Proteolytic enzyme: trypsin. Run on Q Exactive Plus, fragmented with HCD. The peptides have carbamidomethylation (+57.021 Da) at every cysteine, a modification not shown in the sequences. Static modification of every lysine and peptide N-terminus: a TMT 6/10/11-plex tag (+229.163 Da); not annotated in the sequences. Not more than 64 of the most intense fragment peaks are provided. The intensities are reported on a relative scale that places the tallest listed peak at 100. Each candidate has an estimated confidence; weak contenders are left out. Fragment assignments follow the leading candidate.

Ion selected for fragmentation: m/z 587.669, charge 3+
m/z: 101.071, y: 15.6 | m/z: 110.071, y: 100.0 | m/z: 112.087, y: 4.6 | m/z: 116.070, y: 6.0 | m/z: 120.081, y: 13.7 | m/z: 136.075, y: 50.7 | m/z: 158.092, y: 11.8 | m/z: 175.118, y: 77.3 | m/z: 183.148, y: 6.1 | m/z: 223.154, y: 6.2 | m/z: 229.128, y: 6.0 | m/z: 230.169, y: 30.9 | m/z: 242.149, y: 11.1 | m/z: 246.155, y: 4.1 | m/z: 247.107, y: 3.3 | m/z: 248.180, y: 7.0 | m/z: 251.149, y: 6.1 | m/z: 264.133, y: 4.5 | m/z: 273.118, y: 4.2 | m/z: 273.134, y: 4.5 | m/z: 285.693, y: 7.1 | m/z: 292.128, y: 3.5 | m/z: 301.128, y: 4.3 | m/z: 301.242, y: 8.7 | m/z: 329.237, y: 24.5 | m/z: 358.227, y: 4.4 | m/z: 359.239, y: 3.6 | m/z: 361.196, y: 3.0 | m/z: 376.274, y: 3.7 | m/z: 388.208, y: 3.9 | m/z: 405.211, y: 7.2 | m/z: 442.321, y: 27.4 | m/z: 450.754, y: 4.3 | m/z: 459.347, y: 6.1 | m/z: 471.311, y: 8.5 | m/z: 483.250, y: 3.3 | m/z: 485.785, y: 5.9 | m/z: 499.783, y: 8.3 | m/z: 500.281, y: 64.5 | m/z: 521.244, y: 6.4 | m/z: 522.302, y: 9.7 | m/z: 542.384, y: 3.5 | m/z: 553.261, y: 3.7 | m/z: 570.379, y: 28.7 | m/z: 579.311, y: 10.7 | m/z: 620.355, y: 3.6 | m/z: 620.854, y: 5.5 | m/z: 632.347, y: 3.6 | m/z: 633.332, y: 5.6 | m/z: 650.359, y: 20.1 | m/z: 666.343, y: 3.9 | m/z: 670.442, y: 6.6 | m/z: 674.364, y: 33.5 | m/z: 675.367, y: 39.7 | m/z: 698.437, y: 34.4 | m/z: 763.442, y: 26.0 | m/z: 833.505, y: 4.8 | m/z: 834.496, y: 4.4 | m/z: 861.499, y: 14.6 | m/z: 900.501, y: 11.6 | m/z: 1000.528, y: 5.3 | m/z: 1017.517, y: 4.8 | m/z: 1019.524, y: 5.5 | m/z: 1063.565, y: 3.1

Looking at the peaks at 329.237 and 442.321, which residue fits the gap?
Here the gap is 113.084, a match for leucine or isoleucine (L/I) with its residue mass of 113.084.

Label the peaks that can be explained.
y1 +R (175.118) | y2 +A (246.155) | y3 +L (359.239) | y4 +Y (522.302) | y5 +Q (650.359) | y6 +L (763.442) | y7 +H (900.501) | y7^2+ (450.754) | y8 +Y (1063.565) | b1 +V (329.237) | b2 +I (442.321) | b3 +Q (570.379) | b4 +Q (698.437) | b5 +Y (861.499) | b6^2+ +H (499.783) | b8^2+ +LQ (620.355) | y1-NH3 (158.092) | y2-NH3 (229.128) | y5-NH3 (633.332) | a1 (301.242) | a3 (542.384) | a4 (670.442) | a5 (833.505) | HL-CO internal (223.154) | IQ internal (242.149) | HL internal (251.149) | QY-CO internal (264.133) | YH-CO internal (273.134) | QY internal (292.128) | YH internal (301.128) | LQY internal (405.211) | imm Q (101.071) | imm H (110.071) | imm R-NH3 (112.087) | imm Y (136.075) | intact tag (230.169) | b8^2+ 13C (620.854)

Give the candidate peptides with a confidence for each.
VIQQYHLQYLAR
Posterior probability: 0.99

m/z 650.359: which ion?
m/z 650.359 is y5: the last 5 residues (QYLAR), charge 1+.

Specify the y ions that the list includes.
y1, y2, y3, y4, y5, y6, y7 and y8.